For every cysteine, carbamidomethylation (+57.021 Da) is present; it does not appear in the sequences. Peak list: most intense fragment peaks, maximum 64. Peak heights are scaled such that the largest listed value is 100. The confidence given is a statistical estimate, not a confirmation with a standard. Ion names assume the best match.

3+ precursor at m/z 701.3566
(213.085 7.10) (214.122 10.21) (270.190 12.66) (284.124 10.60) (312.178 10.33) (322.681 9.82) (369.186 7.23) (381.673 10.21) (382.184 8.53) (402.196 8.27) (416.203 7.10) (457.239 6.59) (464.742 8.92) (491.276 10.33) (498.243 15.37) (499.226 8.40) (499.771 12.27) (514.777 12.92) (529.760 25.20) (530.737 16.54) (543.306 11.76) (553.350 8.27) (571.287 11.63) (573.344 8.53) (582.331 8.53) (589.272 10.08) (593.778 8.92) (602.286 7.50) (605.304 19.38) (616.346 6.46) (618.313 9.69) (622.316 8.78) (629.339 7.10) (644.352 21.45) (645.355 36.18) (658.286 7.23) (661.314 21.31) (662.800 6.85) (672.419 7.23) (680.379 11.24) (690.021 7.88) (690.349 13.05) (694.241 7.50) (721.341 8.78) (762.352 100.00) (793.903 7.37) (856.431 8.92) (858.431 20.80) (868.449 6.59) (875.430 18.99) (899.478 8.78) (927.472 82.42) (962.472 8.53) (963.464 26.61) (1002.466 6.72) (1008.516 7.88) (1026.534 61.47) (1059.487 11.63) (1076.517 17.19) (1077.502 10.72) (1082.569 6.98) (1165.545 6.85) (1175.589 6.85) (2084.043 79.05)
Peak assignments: int(PD) at 213.085 | b2 at 270.190 | int(PDA) at 284.124 | y2 at 312.178 | b5 2+ at 322.681 | y6 2+ at 381.673 | y4 at 498.243 | y9-H2O 2+ at 529.760 | b4 at 543.306 | b11-H2O 2+ at 605.304 | b5 at 644.352 | y5 at 661.314 | y13-NH3 2+ at 721.341 | y6 at 762.352 | b14-H2O 2+ at 793.903 | b7 at 856.431 | b15-H2O 2+ at 858.431 | y7 at 875.430 | a8 at 899.478 | b8 at 927.472 | y8 at 962.472 | b9-H2O at 1008.516 | b9 at 1026.534 | y9-NH3 at 1059.487 | y9 at 1076.517 | y10 at 1175.589
Suggested sequence: RICLTPDAVNSLTYEGHR, probability 0.99
Elemental formula: C89H144N28O29S
Monoisotopic mass: 2101.0375 Da
Mass error: +5.0 ppm
Neutral mass: 2101.048 Da
Stretches of unproven order: R1-I2, C3-L4, P6-D7, E15-G16, H17-R18

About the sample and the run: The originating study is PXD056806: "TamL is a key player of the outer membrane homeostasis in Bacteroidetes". The sample was obtained from Flavobacterium johnsoniae. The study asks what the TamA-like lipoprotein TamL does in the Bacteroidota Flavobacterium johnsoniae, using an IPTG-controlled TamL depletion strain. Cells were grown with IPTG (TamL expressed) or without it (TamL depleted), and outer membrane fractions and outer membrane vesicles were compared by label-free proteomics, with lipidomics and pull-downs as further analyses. Recorded for this sample: medium: CYE medium. Digestion was done with trypsin. Note that the instrument was timsTOF Pro.